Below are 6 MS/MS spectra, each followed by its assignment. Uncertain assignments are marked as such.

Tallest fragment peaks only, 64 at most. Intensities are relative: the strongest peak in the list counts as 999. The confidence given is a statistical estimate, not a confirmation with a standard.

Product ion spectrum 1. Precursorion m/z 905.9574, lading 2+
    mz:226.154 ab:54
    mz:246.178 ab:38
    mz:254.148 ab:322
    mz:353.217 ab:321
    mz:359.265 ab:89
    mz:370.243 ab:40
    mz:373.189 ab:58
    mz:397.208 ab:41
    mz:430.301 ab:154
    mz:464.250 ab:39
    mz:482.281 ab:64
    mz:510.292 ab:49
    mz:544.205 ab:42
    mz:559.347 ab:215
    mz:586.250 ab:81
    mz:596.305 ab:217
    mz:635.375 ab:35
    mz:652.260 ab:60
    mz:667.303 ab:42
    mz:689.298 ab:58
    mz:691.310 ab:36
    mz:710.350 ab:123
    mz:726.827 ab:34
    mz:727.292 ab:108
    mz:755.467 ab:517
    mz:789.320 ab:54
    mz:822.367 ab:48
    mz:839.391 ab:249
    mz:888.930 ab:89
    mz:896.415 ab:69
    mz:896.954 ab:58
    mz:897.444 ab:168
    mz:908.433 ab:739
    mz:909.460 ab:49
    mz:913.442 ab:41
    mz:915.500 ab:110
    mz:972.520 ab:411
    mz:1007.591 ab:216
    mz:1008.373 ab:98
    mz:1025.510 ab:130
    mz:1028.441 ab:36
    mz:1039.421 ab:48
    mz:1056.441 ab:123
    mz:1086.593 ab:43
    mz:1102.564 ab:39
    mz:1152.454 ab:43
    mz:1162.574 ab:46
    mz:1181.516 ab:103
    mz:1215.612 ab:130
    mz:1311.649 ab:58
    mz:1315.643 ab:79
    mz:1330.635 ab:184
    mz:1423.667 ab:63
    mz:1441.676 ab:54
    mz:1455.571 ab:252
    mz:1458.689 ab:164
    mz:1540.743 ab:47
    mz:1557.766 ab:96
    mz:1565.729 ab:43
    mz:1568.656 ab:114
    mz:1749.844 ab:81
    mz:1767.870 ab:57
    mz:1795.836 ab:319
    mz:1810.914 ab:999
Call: (+26)-VQVQDNEGC(cam)PVEALVK
Probability correct: 0.85
Modified residues: an acetaldehyde adduct on the N-terminus and carbamidomethylation on C9
Calculated mass: 1809.8931 Da
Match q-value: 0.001
From protein: Filamin-A (FLNA, P21333)
Residues: 709-724
Observed mass: 1809.900 Da
Annotation:
    mz:226.154 ab:54 "a2"
    mz:246.178 ab:38 "y2"
    mz:254.148 ab:322 "b2"
    mz:353.217 ab:321 "b3"
    mz:359.265 ab:89 "y3"
    mz:370.243 ab:40 "?"
    mz:373.189 ab:58 "?"
    mz:397.208 ab:41 "int(PVEA)"
    mz:430.301 ab:154 "y4"
    mz:464.250 ab:39 "b4-NH3"
    mz:482.281 ab:64 "?"
    mz:510.292 ab:49 "int(PVEAL)"
    mz:544.205 ab:42 "?"
    mz:559.347 ab:215 "y5"
    mz:586.250 ab:81 "?"
    mz:596.305 ab:217 "b5"
    mz:635.375 ab:35 "?"
    mz:652.260 ab:60 "?"
    mz:667.303 ab:42 "?"
    mz:689.298 ab:58 "?"
    mz:691.310 ab:36 "?"
    mz:710.350 ab:123 "b6"
    mz:726.827 ab:34 "?"
    mz:727.292 ab:108 "?"
    mz:755.467 ab:517 "y7"
    mz:789.320 ab:54 "?"
    mz:822.367 ab:48 "b7-NH3"
    mz:839.391 ab:249 "b7"
    mz:888.930 ab:89 "?"
    mz:896.415 ab:69 "b8"
    mz:896.954 ab:58 "p-H2O^2+"
    mz:897.444 ab:168 "p-NH3^2+"
    mz:908.433 ab:739 "?"
    mz:909.460 ab:49 "?"
    mz:913.442 ab:41 "?"
    mz:915.500 ab:110 "y8"
    mz:972.520 ab:411 "y9"
    mz:1007.591 ab:216 "?"
    mz:1008.373 ab:98 "?"
    mz:1025.510 ab:130 "?"
    mz:1028.441 ab:36 "a9"
    mz:1039.421 ab:48 "b9-NH3"
    mz:1056.441 ab:123 "b9"
    mz:1086.593 ab:43 "?"
    mz:1102.564 ab:39 "?"
    mz:1152.454 ab:43 "?"
    mz:1162.574 ab:46 "?"
    mz:1181.516 ab:103 "?"
    mz:1215.612 ab:130 "y11"
    mz:1311.649 ab:58 "?"
    mz:1315.643 ab:79 "?"
    mz:1330.635 ab:184 "y12"
    mz:1423.667 ab:63 "?"
    mz:1441.676 ab:54 "y13-NH3"
    mz:1455.571 ab:252 "?"
    mz:1458.689 ab:164 "y13"
    mz:1540.743 ab:47 "y14-NH3"
    mz:1557.766 ab:96 "y14"
    mz:1565.729 ab:43 "b14"
    mz:1568.656 ab:114 "?"
    mz:1749.844 ab:81 "?"
    mz:1767.870 ab:57 "?"
    mz:1795.836 ab:319 "?"
    mz:1810.914 ab:999 "p"

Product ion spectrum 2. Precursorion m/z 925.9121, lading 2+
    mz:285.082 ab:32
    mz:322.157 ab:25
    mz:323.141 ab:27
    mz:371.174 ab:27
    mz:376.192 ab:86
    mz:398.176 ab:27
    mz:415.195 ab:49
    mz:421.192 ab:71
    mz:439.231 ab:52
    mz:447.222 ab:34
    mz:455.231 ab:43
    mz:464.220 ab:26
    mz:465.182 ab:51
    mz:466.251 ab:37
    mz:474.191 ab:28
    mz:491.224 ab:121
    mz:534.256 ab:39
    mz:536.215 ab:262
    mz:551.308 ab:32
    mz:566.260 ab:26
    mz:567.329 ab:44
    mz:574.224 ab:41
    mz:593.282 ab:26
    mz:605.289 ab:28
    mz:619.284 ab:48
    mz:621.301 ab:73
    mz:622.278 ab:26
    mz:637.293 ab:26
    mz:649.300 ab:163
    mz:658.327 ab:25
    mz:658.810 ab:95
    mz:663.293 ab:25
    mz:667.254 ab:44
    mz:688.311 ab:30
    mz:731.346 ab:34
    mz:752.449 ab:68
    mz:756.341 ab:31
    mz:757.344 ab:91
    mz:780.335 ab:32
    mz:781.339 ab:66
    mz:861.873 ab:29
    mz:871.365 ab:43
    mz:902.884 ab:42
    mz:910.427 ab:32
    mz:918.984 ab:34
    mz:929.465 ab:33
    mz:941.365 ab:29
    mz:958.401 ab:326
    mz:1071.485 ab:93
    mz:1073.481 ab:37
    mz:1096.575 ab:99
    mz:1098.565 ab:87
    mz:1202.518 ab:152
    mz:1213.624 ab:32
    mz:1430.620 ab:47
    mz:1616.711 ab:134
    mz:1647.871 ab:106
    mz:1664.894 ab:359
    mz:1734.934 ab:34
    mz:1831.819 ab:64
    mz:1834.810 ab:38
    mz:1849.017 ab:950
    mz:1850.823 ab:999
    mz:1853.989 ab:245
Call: AYWDIMISN(deam)HQN(deam)SNR
Probability correct: 0.75
Lower-ranked matches: AYWDIMISN(deam)HQNSN(deam)R 0.20
Same sequence; the site is what is uncertain.
From protein: Serum amyloid A-4 protein (SAA4, P35542)
Residues: 38-52
Observed mass: 1849.810 Da
Annotation (first sequence):
    mz:285.082 ab:32 "?"
    mz:322.157 ab:25 "?"
    mz:323.141 ab:27 "?"
    mz:371.174 ab:27 "?"
    mz:376.192 ab:86 "y3"
    mz:398.176 ab:27 "?"
    mz:415.195 ab:49 "int(WDI)"
    mz:421.192 ab:71 "b3"
    mz:439.231 ab:52 "?"
    mz:447.222 ab:34 "?"
    mz:455.231 ab:43 "?"
    mz:464.220 ab:26 "?"
    mz:465.182 ab:51 "?"
    mz:466.251 ab:37 "?"
    mz:474.191 ab:28 "y4-NH3"
    mz:491.224 ab:121 "y4"
    mz:534.256 ab:39 "?"
    mz:536.215 ab:262 "b4"
    mz:551.308 ab:32 "?"
    mz:566.260 ab:26 "?"
    mz:567.329 ab:44 "?"
    mz:574.224 ab:41 "?"
    mz:593.282 ab:26 "?"
    mz:605.289 ab:28 "?"
    mz:619.284 ab:48 "y5"
    mz:621.301 ab:73 "a5"
    mz:622.278 ab:26 "?"
    mz:637.293 ab:26 "?"
    mz:649.300 ab:163 "b5"
    mz:658.327 ab:25 "?"
    mz:658.810 ab:95 "?"
    mz:663.293 ab:25 "?"
    mz:667.254 ab:44 "?"
    mz:688.311 ab:30 "?"
    mz:731.346 ab:34 "?"
    mz:752.449 ab:68 "?"
    mz:756.341 ab:31 "y6"
    mz:757.344 ab:91 "?"
    mz:780.335 ab:32 "b6"
    mz:781.339 ab:66 "?"
    mz:861.873 ab:29 "?"
    mz:871.365 ab:43 "y7"
    mz:902.884 ab:42 "?"
    mz:910.427 ab:32 "?"
    mz:918.984 ab:34 "?"
    mz:929.465 ab:33 "?"
    mz:941.365 ab:29 "y8-NH3"
    mz:958.401 ab:326 "y8"
    mz:1071.485 ab:93 "y9"
    mz:1073.481 ab:37 "?"
    mz:1096.575 ab:99 "?"
    mz:1098.565 ab:87 "?"
    mz:1202.518 ab:152 "y10"
    mz:1213.624 ab:32 "?"
    mz:1430.620 ab:47 "y12"
    mz:1616.711 ab:134 "y13"
    mz:1647.871 ab:106 "?"
    mz:1664.894 ab:359 "?"
    mz:1734.934 ab:34 "?"
    mz:1831.819 ab:64 "?"
    mz:1834.810 ab:38 "?"
    mz:1849.017 ab:950 "?"
    mz:1850.823 ab:999 "p"
    mz:1853.989 ab:245 "?"

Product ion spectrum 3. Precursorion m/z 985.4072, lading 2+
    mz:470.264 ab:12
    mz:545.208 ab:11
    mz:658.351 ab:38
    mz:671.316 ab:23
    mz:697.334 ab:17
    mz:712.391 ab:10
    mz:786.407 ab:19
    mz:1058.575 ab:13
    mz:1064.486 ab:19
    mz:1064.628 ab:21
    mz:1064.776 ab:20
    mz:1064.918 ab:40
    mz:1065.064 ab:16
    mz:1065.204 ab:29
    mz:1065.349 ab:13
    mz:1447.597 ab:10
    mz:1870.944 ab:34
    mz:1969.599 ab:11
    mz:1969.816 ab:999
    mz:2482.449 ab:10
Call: MLYDMENPPADEYFGR with a sodium ion in place of a proton (+21.982 Da) (unlocalised)
Probability correct: 0.40
Observed mass: 1968.800 Da
Annotation:
    mz:470.264 ab:12 "?"
    mz:545.208 ab:11 "b4"
    mz:658.351 ab:38 "?"
    mz:671.316 ab:23 "y5"
    mz:697.334 ab:17 "?"
    mz:712.391 ab:10 "?"
    mz:786.407 ab:19 "?"
    mz:1058.575 ab:13 "?"
    mz:1064.486 ab:19 "?"
    mz:1064.628 ab:21 "?"
    mz:1064.776 ab:20 "?"
    mz:1064.918 ab:40 "?"
    mz:1065.064 ab:16 "?"
    mz:1065.204 ab:29 "?"
    mz:1065.349 ab:13 "?"
    mz:1447.597 ab:10 "?"
    mz:1870.944 ab:34 "?"
    mz:1969.599 ab:11 "?"
    mz:1969.816 ab:999 "p"
    mz:2482.449 ab:10 "?"

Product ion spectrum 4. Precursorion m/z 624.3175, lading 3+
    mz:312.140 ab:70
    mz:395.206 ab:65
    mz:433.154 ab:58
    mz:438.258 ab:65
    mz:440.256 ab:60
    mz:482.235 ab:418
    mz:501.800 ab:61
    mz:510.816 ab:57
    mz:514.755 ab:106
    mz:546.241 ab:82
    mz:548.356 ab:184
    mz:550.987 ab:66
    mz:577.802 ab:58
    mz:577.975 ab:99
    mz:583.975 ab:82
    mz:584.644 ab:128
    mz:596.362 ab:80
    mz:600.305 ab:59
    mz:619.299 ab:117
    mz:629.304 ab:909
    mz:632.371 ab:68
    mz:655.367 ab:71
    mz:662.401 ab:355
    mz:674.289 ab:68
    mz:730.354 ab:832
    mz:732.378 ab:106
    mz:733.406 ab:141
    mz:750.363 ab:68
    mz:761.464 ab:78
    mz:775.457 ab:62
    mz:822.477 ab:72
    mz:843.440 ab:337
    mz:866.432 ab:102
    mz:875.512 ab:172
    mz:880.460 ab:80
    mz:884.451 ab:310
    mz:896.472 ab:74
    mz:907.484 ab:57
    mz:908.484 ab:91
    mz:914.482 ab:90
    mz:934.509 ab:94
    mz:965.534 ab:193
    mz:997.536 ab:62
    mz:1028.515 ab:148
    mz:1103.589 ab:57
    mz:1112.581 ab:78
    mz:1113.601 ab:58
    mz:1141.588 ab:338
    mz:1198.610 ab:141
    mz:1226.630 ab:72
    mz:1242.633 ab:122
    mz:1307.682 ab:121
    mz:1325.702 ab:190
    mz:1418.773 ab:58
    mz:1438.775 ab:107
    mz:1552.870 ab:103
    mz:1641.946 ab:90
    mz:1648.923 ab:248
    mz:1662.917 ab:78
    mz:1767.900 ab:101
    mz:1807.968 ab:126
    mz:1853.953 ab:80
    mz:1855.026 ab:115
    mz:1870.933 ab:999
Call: C(cys)PLLKPWALTFSYGR
Probability correct: 0.80
Observed mass: 1869.931 Da
Annotation:
    mz:312.140 ab:70 "?"
    mz:395.206 ab:65 "y3"
    mz:433.154 ab:58 "b3"
    mz:438.258 ab:65 "?"
    mz:440.256 ab:60 "?"
    mz:482.235 ab:418 "y4"
    mz:501.800 ab:61 "?"
    mz:510.816 ab:57 "?"
    mz:514.755 ab:106 "b8^2+"
    mz:546.241 ab:82 "b4"
    mz:548.356 ab:184 "?"
    mz:550.987 ab:66 "?"
    mz:577.802 ab:58 "?"
    mz:577.975 ab:99 "?"
    mz:583.975 ab:82 "?"
    mz:584.644 ab:128 "?"
    mz:596.362 ab:80 "?"
    mz:600.305 ab:59 "?"
    mz:619.299 ab:117 "?"
    mz:629.304 ab:909 "y5"
    mz:632.371 ab:68 "?"
    mz:655.367 ab:71 "?"
    mz:662.401 ab:355 "?"
    mz:674.289 ab:68 "?"
    mz:730.354 ab:832 "y6"
    mz:732.378 ab:106 "?"
    mz:733.406 ab:141 "?"
    mz:750.363 ab:68 "?"
    mz:761.464 ab:78 "?"
    mz:775.457 ab:62 "?"
    mz:822.477 ab:72 "?"
    mz:843.440 ab:337 "y7"
    mz:866.432 ab:102 "?"
    mz:875.512 ab:172 "?"
    mz:880.460 ab:80 "?"
    mz:884.451 ab:310 "?"
    mz:896.472 ab:74 "y8-H2O"
    mz:907.484 ab:57 "?"
    mz:908.484 ab:91 "?"
    mz:914.482 ab:90 "y8"
    mz:934.509 ab:94 "?"
    mz:965.534 ab:193 "?"
    mz:997.536 ab:62 "?"
    mz:1028.515 ab:148 "b8"
    mz:1103.589 ab:57 "?"
    mz:1112.581 ab:78 "?"
    mz:1113.601 ab:58 "a9"
    mz:1141.588 ab:338 "b9"
    mz:1198.610 ab:141 "?"
    mz:1226.630 ab:72 "?"
    mz:1242.633 ab:122 "b10"
    mz:1307.682 ab:121 "y11-H2O"
    mz:1325.702 ab:190 "y11"
    mz:1418.773 ab:58 "?"
    mz:1438.775 ab:107 "y12"
    mz:1552.870 ab:103 "?"
    mz:1641.946 ab:90 "?"
    mz:1648.923 ab:248 "y14"
    mz:1662.917 ab:78 "?"
    mz:1767.900 ab:101 "?"
    mz:1807.968 ab:126 "?"
    mz:1853.953 ab:80 "?"
    mz:1855.026 ab:115 "?"
    mz:1870.933 ab:999 "p"

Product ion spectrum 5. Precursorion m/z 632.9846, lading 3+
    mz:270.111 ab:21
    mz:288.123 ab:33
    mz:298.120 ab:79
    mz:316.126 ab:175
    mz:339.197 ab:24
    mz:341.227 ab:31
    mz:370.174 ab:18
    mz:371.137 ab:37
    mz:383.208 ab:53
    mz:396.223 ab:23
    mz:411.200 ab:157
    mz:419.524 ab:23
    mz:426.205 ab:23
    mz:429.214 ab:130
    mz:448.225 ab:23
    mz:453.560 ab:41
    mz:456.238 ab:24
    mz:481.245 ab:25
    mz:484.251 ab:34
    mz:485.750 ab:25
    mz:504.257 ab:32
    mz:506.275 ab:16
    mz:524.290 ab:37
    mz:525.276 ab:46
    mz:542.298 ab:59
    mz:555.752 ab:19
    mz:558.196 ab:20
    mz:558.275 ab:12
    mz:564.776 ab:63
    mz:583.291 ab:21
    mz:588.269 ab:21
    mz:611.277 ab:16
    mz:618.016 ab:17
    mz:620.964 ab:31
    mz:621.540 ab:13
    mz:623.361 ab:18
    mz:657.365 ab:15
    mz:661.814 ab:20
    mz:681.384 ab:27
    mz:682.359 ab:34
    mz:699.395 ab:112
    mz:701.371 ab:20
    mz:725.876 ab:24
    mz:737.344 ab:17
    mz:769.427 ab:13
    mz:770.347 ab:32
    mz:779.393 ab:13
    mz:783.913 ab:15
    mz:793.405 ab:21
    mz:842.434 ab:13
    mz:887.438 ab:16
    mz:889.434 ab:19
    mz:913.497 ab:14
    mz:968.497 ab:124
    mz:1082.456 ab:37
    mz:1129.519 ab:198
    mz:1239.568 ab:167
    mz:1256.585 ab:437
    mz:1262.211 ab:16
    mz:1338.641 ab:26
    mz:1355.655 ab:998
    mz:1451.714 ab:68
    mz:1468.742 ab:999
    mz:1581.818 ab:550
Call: EWIIVQC(cam)GPDVGRPDR
Probability correct: 0.99
Modified residues: carbamidomethylation on C7
Molecular formula: C82H129N25O25S
Calculated mass: 1895.9312 Da
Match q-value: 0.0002
From protein: Transgelin (TAGLN, Q01995)
Residues: 32-47
Observed mass: 1895.932 Da
Annotation:
    mz:270.111 ab:21 "int(GPD)"
    mz:288.123 ab:33 "?"
    mz:298.120 ab:79 "b2-H2O"
    mz:316.126 ab:175 "b2"
    mz:339.197 ab:24 "?"
    mz:341.227 ab:31 "?"
    mz:370.174 ab:18 "y3-NH3"
    mz:371.137 ab:37 "?"
    mz:383.208 ab:53 "?"
    mz:396.223 ab:23 "?"
    mz:411.200 ab:157 "b3-H2O"
    mz:419.524 ab:23 "?"
    mz:426.205 ab:23 "?"
    mz:429.214 ab:130 "b3"
    mz:448.225 ab:23 "?"
    mz:453.560 ab:41 "?"
    mz:456.238 ab:24 "y8^2+"
    mz:481.245 ab:25 "?"
    mz:484.251 ab:34 "?"
    mz:485.750 ab:25 "?"
    mz:504.257 ab:32 "?"
    mz:506.275 ab:16 "?"
    mz:524.290 ab:37 "b4-H2O"
    mz:525.276 ab:46 "int(PDVGR)"
    mz:542.298 ab:59 "b4"
    mz:555.752 ab:19 "y10-H2O^2+"
    mz:558.196 ab:20 "?"
    mz:558.275 ab:12 "?"
    mz:564.776 ab:63 "?"
    mz:583.291 ab:21 "y5-NH3"
    mz:588.269 ab:21 "?"
    mz:611.277 ab:16 "?"
    mz:618.016 ab:17 "?"
    mz:620.964 ab:31 "?"
    mz:621.540 ab:13 "?"
    mz:623.361 ab:18 "b5-H2O"
    mz:657.365 ab:15 "?"
    mz:661.814 ab:20 "?"
    mz:681.384 ab:27 "y6-H2O"
    mz:682.359 ab:34 "y6-NH3"
    mz:699.395 ab:112 "y6"
    mz:701.371 ab:20 "?"
    mz:725.876 ab:24 "y13-H2O^2+"
    mz:737.344 ab:17 "?"
    mz:769.427 ab:13 "b6"
    mz:770.347 ab:32 "?"
    mz:779.393 ab:13 "?"
    mz:783.913 ab:15 "?"
    mz:793.405 ab:21 "?"
    mz:842.434 ab:13 "?"
    mz:887.438 ab:16 "?"
    mz:889.434 ab:19 "?"
    mz:913.497 ab:14 "?"
    mz:968.497 ab:124 "y9"
    mz:1082.456 ab:37 "?"
    mz:1129.519 ab:198 "?"
    mz:1239.568 ab:167 "y11-NH3"
    mz:1256.585 ab:437 "y11"
    mz:1262.211 ab:16 "?"
    mz:1338.641 ab:26 "y12-NH3"
    mz:1355.655 ab:998 "y12"
    mz:1451.714 ab:68 "y13-NH3"
    mz:1468.742 ab:999 "y13"
    mz:1581.818 ab:550 "y14"

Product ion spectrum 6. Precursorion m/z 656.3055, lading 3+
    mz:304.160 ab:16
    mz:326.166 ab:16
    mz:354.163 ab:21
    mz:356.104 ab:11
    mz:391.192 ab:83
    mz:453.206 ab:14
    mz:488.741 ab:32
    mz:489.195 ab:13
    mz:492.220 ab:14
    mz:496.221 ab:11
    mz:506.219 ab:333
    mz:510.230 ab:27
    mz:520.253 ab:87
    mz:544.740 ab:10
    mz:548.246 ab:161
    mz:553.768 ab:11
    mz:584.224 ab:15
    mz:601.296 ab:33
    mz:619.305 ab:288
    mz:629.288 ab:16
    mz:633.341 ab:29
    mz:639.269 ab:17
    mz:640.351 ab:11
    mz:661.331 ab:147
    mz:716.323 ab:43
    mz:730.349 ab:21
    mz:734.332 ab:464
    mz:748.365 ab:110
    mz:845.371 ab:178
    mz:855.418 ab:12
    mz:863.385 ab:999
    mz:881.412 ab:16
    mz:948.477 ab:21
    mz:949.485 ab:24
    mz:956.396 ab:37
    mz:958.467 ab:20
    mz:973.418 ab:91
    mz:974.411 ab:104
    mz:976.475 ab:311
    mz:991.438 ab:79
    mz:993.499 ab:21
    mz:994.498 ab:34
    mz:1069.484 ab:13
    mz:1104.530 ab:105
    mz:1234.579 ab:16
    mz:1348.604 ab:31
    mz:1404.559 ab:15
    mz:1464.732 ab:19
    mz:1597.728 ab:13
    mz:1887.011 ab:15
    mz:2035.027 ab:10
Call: ELE(-h2o)GHISDLQEDLDSER
Probability correct: 0.30
Lower-ranked matches: E(-h2o)LEGHISDLQEDLDSER 0.30; ELEGHIS(-h2o)DLQEDLDSER 0.25
Same sequence; the site is what is uncertain.
From protein: Myosin-11 (MYH11, P35749)
Residues: 1115-1131
Observed mass: 1965.895 Da
Annotation (first sequence):
    mz:304.160 ab:16 "y2"
    mz:326.166 ab:16 "a3"
    mz:354.163 ab:21 "b3"
    mz:356.104 ab:11 "?"
    mz:391.192 ab:83 "y3"
    mz:453.206 ab:14 "int(HISD)"
    mz:488.741 ab:32 "b9^2+"
    mz:489.195 ab:13 "y4-NH3"
    mz:492.220 ab:14 "?"
    mz:496.221 ab:11 "y8^2+"
    mz:506.219 ab:333 "y4"
    mz:510.230 ab:27 "?"
    mz:520.253 ab:87 "a5"
    mz:544.740 ab:10 "?"
    mz:548.246 ab:161 "b5"
    mz:553.768 ab:11 "?"
    mz:584.224 ab:15 "?"
    mz:601.296 ab:33 "y5-H2O"
    mz:619.305 ab:288 "y5"
    mz:629.288 ab:16 "?"
    mz:633.341 ab:29 "?"
    mz:639.269 ab:17 "?"
    mz:640.351 ab:11 "?"
    mz:661.331 ab:147 "b6"
    mz:716.323 ab:43 "y6-H2O"
    mz:730.349 ab:21 "b7-H2O"
    mz:734.332 ab:464 "y6"
    mz:748.365 ab:110 "b7"
    mz:845.371 ab:178 "b8-H2O"
    mz:855.418 ab:12 "?"
    mz:863.385 ab:999 "b8"
    mz:881.412 ab:16 "?"
    mz:948.477 ab:21 "a9"
    mz:949.485 ab:24 "a9 isotope"
    mz:956.396 ab:37 "?"
    mz:958.467 ab:20 "b9-H2O"
    mz:973.418 ab:91 "y8-H2O"
    mz:974.411 ab:104 "y8-NH3"
    mz:976.475 ab:311 "b9"
    mz:991.438 ab:79 "y8"
    mz:993.499 ab:21 "?"
    mz:994.498 ab:34 "?"
    mz:1069.484 ab:13 "?"
    mz:1104.530 ab:105 "b10"
    mz:1234.579 ab:16 "?"
    mz:1348.604 ab:31 "b12"
    mz:1404.559 ab:15 "?"
    mz:1464.732 ab:19 "?"
    mz:1597.728 ab:13 "?"
    mz:1887.011 ab:15 "?"
    mz:2035.027 ab:10 "?"

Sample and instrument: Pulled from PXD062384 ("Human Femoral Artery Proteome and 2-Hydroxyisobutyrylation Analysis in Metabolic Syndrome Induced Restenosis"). Sampled organism(s): Homo sapiens. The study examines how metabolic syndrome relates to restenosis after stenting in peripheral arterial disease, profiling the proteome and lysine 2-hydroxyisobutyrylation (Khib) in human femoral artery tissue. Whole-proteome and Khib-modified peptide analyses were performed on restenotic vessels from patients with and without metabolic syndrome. Protease: trypsin. Mass spectrometer used: timsTOF Pro. These are deconvoluted peaks, so an ion of higher charge, the precursor included, can appear at its 1+ m/z.